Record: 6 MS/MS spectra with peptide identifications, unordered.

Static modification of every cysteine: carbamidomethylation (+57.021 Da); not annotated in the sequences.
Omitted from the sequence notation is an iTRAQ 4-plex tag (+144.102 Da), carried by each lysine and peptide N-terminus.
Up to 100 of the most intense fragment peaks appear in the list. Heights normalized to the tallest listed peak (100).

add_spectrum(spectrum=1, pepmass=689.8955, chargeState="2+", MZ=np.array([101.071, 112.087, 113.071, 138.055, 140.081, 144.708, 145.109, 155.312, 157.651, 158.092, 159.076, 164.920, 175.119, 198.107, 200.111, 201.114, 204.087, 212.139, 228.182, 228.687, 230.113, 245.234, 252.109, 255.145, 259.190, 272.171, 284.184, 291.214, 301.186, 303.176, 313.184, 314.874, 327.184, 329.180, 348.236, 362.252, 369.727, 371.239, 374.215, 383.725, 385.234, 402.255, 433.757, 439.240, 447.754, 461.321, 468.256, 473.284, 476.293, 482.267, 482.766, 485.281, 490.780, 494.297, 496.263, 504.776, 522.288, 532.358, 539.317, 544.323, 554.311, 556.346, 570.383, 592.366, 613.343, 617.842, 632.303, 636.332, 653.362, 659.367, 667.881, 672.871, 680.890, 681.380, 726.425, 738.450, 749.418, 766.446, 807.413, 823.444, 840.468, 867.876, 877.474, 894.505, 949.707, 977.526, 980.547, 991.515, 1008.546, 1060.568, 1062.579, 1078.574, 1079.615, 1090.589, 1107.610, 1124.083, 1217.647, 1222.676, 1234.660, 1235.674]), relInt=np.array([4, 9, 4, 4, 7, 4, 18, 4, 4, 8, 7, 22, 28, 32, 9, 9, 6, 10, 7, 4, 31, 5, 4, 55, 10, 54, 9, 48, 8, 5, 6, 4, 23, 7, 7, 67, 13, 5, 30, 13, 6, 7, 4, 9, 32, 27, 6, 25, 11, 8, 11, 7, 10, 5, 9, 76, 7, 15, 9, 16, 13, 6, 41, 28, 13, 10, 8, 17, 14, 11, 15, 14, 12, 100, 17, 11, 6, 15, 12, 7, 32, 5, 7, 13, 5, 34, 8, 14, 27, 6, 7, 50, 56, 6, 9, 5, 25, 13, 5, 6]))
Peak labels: 101.07 is imm. Q, 112.09 is imm. R-17, 145.11 is intact tag, 158.09 is y1-17, 175.12 is y1, 252.11 is internal HN, 255.15 is y2-17, 272.17 is y2, 371.24 is y3, 383.73 is b5^2+, 385.23 is b2-17, 402.26 is b2, 439.24 is b6-17^2+, 447.75 is b6^2+, 468.26 is y4-17, 485.28 is y4, 496.26 is b7-17^2+, 504.78 is b7^2+, 522.29 is b3-17, 539.32 is b3, 554.31 is b8^2+, 613.34 is y5, 636.33 is b4-17, 653.36 is b4, 680.89 is p-18^2+, 681.38 is p-17^2+, 726.43 is y6, 738.45 is a5, 749.42 is b5-17, 766.45 is b5, 823.44 is y7-17, 840.47 is y7, 877.47 is b6-17, 894.51 is b6, 977.53 is y8, 980.55 is a7, 991.52 is b7-17, 1008.55 is b7, 1060.57 is y9-18, 1078.57 is y9, 1079.62 is a8, 1090.59 is b8-17, 1107.61 is b8
First choice: RTHNIQNVPR, very high
Mods: only the fixed ones; Bond coverage: 9 of 9; Taxon: Mus musculus; Precursor neutral mass: 1377.776 Da; Order taken from the database: none

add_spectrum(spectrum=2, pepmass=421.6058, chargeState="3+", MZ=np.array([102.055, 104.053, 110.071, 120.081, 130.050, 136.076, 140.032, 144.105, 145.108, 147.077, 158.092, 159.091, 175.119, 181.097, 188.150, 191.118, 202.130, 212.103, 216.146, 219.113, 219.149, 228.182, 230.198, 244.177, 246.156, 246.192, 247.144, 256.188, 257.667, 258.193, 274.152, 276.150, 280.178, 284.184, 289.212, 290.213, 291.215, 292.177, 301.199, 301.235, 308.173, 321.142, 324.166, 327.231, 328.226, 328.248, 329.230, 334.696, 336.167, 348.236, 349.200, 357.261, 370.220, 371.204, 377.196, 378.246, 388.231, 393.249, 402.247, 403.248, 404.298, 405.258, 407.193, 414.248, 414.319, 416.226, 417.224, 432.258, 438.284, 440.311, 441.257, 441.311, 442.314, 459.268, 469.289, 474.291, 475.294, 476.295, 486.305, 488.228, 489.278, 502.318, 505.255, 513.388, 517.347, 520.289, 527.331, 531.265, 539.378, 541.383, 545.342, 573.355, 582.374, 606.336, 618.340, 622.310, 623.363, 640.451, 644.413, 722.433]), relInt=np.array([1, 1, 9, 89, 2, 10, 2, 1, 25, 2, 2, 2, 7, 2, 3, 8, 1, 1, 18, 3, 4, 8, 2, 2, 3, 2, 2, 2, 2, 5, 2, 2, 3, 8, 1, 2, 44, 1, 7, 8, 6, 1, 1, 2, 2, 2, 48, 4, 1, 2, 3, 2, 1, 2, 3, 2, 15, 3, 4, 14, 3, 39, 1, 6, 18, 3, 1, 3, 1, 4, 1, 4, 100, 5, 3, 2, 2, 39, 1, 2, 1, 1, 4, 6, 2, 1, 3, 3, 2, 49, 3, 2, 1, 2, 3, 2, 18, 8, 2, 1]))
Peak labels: 120.08 is imm. F, 145.11 is intact tag, 188.15 is a1, 191.12 is internal FA-28, 216.15 is b1, 219.11 is internal FA, 219.15 is internal VF-28, 247.14 is internal VF, 291.22 is y1, 301.24 is a2, 329.23 is b2, 388.23 is y2-17, 405.26 is y2, 414.32 is a3, 442.31 is b3, 459.27 is y3-17, 476.30 is y3, 513.39 is a4, 541.38 is b4, 606.34 is y4-17, 623.36 is y4, 640.45 is b5, 722.43 is y5
First choice: AILVVFANK, very high
Mods: only the fixed ones; Bond coverage: 8 of 8; Taxon: Mus musculus; Precursor neutral mass: 1261.796 Da; Order taken from the database: none

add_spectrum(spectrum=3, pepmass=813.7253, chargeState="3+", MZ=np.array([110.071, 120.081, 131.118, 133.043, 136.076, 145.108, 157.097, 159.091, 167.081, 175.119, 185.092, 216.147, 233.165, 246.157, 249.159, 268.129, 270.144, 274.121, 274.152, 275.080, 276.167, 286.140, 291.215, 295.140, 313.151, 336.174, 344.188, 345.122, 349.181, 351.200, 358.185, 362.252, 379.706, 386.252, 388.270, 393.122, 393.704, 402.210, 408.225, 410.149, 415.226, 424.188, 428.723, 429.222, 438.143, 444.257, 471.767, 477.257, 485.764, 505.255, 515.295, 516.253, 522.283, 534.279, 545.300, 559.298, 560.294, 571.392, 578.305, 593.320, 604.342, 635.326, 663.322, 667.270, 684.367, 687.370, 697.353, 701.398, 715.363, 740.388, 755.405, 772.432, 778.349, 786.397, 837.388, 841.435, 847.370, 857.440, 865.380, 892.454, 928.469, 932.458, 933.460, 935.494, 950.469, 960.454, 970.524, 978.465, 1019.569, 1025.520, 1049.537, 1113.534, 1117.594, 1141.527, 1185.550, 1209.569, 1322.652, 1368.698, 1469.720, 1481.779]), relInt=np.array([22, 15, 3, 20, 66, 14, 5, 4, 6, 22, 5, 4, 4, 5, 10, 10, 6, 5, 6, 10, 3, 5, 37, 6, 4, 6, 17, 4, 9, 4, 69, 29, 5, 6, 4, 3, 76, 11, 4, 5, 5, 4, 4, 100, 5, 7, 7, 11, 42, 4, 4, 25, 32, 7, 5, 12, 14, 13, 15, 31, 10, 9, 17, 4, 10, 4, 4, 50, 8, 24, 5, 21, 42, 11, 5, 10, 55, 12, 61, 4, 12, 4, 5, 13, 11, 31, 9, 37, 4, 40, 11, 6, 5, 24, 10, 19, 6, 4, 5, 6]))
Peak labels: 120.08 is imm. F, 133.04 is imm. C(cam), 136.08 is imm. Y, 145.11 is intact tag, 157.10 is internal PS-28, 167.08 is internal PS-18, 185.09 is internal PS, 246.16 is a1, 268.13 is internal PST-18, 274.12 is internal IC, 274.15 is b1, 286.14 is internal PST, 291.22 is y1, 345.12 is internal CPS, 362.25 is y2, 402.21 is b3, 505.26 is y3-17, 516.25 is b4, 522.28 is y3, 593.32 is y4, 635.33 is a5, 663.32 is b5, 740.39 is y5, 778.35 is b6, 837.39 is a7, 841.44 is y6, 847.37 is b7-18, 865.38 is b7, 928.47 is y7, 950.47 is a8, 960.45 is b8-18, 978.47 is b8, 1025.52 is y8, 1113.53 is a9, 1141.53 is b9, 1185.55 is y9
First choice: EGANFDSIYICPSTFACAK, very high
Mods: only the fixed ones; Bond coverage: 17 of 18; Taxon: Mus musculus; Precursor neutral mass: 2438.154 Da; Order taken from the database: G2-A3

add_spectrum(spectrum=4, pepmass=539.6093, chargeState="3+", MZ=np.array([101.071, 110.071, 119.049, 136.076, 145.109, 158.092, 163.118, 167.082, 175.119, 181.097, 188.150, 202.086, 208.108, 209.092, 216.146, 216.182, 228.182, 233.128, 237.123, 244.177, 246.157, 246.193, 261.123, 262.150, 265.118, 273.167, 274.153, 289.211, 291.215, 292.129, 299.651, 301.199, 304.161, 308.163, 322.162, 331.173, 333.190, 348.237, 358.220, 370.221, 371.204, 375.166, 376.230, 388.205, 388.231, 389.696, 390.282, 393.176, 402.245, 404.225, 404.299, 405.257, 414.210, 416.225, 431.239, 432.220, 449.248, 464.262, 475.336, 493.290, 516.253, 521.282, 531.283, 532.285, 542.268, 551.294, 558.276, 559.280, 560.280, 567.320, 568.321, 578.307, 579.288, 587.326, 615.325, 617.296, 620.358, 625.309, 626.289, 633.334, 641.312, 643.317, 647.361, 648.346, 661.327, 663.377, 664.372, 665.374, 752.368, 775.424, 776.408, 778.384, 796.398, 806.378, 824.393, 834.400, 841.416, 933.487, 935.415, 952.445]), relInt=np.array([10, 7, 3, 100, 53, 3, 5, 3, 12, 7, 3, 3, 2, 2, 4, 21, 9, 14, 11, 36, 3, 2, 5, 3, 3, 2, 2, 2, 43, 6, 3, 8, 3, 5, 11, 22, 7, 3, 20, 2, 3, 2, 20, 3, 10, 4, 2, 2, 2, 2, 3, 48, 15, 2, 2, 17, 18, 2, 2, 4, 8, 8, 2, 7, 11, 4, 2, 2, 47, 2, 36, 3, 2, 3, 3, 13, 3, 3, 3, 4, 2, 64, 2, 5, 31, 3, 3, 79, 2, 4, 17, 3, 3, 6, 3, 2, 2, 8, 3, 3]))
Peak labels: 101.07 is imm. Q, 136.08 is imm. Y, 145.11 is intact tag, 188.15 is a1, 216.15 is b1, 233.13 is internal PY-28, 237.12 is internal TY-28, 261.12 is internal PY, 265.12 is internal TY, 291.22 is y1, 292.13 is internal YQ, 331.17 is b2, 333.19 is y4^2+, 375.17 is internal PYN, 388.23 is y2-17, 393.18 is internal QTY, 404.23 is a3, 405.26 is y2, 414.21 is b3-18, 432.22 is b3, 532.29 is a4, 542.27 is b4-18, 551.29 is y3-17, 560.28 is b4, 568.32 is y3, 633.33 is a5, 643.32 is b5-18, 647.36 is y4-18, 648.35 is y4-17, 661.33 is b5, 665.37 is y4, 776.41 is y5-17, 796.40 is a6, 806.38 is b6-18, 824.39 is b6, 935.42 is b7-17, 952.45 is b7
First choice: ADTQTYQPYNK, very high
Mods: only the fixed ones; Bond coverage: 10 of 10; Taxon: Mus musculus; Precursor neutral mass: 1615.806 Da; Order taken from the database: none

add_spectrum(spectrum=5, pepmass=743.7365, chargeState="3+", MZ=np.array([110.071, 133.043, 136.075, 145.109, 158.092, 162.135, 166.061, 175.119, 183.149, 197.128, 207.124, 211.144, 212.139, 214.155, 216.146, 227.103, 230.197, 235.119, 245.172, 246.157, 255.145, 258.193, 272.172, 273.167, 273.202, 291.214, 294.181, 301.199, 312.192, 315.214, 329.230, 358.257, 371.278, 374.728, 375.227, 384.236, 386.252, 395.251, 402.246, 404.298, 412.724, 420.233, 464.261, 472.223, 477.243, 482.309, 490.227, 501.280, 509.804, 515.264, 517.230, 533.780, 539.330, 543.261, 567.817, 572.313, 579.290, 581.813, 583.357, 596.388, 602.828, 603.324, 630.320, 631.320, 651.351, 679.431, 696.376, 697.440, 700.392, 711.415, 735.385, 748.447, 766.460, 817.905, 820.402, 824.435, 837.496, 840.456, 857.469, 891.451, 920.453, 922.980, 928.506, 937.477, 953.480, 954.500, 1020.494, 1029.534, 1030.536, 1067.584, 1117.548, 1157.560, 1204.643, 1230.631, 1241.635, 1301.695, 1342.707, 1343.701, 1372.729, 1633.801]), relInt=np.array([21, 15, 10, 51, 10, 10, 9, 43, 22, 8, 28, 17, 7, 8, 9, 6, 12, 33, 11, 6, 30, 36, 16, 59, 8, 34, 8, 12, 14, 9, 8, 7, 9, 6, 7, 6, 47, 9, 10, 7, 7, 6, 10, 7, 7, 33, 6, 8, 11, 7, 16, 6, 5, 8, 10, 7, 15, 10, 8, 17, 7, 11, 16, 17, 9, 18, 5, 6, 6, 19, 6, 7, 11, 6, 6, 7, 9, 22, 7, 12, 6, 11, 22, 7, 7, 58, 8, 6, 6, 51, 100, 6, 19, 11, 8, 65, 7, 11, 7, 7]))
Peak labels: 110.07 is imm. H, 133.04 is imm. C(cam), 145.11 is intact tag, 158.09 is y1-17, 175.12 is y1, 183.15 is internal LP-28, 207.12 is internal PH-28, 211.14 is internal LP, 235.12 is internal PH, 245.17 is a1, 255.15 is y2-17, 272.17 is y2, 273.17 is b1, 294.18 is internal PLT-18, 312.19 is internal PLT, 358.26 is a2, 386.25 is b2, 472.22 is internal PLTC, 482.31 is y4, 543.26 is internal PLTCA, 581.81 is b9^2+, 583.36 is y5, 596.39 is b4, 602.83 is y10^2+, 651.35 is y11^2+, 679.43 is b5-18, 697.44 is b5, 711.42 is y6, 840.46 is y7, 857.47 is b6, 922.98 is b15^2+, 928.51 is b7, 937.48 is y8-17, 954.50 is y8, 1067.58 is y9, 1204.64 is y10, 1301.70 is y11, 1372.73 is y12, 1633.80 is y14
First choice: QLPLTCAPHLNEQTPLPR, very high
Mods: only the fixed ones; Bond coverage: 16 of 17; Taxon: Mus musculus; Precursor neutral mass: 2228.188 Da; Order taken from the database: P3-L4

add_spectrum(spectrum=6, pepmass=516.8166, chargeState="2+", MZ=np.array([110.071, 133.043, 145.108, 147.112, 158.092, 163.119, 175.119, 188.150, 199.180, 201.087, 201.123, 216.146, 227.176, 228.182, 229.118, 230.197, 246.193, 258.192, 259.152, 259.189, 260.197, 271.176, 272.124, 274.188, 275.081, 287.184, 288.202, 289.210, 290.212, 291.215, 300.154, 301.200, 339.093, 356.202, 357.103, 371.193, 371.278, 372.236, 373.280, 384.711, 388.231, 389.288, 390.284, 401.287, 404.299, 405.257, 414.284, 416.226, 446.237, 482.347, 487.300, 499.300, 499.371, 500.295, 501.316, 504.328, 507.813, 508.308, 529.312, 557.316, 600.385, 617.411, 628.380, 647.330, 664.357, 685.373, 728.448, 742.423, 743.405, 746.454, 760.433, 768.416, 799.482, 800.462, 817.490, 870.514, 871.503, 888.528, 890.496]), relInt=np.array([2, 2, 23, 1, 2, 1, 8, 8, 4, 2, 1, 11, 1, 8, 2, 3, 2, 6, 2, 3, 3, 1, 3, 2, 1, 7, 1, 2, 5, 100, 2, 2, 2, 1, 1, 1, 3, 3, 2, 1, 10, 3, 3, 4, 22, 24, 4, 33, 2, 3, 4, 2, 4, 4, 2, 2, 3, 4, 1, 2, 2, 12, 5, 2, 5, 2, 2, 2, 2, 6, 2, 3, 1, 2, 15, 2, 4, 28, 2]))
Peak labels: 145.11 is intact tag, 188.15 is a1, 201.09 is internal AE, 201.12 is internal EV-28, 216.15 is b1, 229.12 is internal EV, 259.19 is a2, 274.19 is y1-17, 287.18 is b2, 291.22 is y1, 300.15 is internal AEV, 388.23 is a3, 405.26 is y2, 416.23 is b3, 501.32 is y3-17, 507.81 is p-18^2+, 508.31 is p-17^2+, 600.39 is y4-17, 617.41 is y4, 628.38 is b5, 728.45 is y5-18, 742.42 is b6, 746.45 is y5, 799.48 is y6-18, 800.46 is y6-17, 817.49 is y6
First choice: AAEVLNK, high; AAELVNK, very low
Two adjacent residues could be the other way round.
Mods: only the fixed ones; Bond coverage: 5 of 6; Taxon: Mus musculus; Precursor neutral mass: 1031.619 Da; Order taken from the database: V4-L5

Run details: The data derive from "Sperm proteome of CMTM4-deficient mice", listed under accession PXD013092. Organism: Mus musculus. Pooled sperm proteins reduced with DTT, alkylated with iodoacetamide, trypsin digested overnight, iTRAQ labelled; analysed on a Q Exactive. Experimental condition: material: sperm; itraq mix: Cmtm4 knockout and wild type. Digested with trypsin. The instrument in this experiment was Q Exactive.